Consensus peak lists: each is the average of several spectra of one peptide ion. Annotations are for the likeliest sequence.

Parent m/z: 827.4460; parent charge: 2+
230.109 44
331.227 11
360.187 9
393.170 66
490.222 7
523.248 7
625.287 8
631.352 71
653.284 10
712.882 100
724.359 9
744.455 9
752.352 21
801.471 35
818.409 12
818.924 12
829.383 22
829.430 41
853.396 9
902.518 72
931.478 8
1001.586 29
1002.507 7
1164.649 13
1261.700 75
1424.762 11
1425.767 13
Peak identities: 230.11 is b2, 331.23 is y3, 360.19 is int(PYV), 393.17 is b3, 490.22 is b4, 523.25 is int(YPYV), 625.29 is a5, 631.35 is y12++, 653.28 is b5, 712.88 is y13++, 724.36 is a6, 744.46 is y7, 752.35 is b6, 801.47 is y8, 818.92 is prec-NH3++, 853.40 is b7, 902.52 is y9, 1001.59 is y10, 1164.65 is y11, 1261.70 is y12, 1424.76 is y13, 1425.77 is y13 isotope
Best hit: TQYPYVTGNSVIALK [very strong]
PTMs: none; Calculated mass: 1652.8774 Da; Backbone bonds with an ion: 8 of 14; Stretches of unproven order: T1-Q2, N9-I12, A13-K15

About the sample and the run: Species sampled: Zea mays. Fragmentation | CID.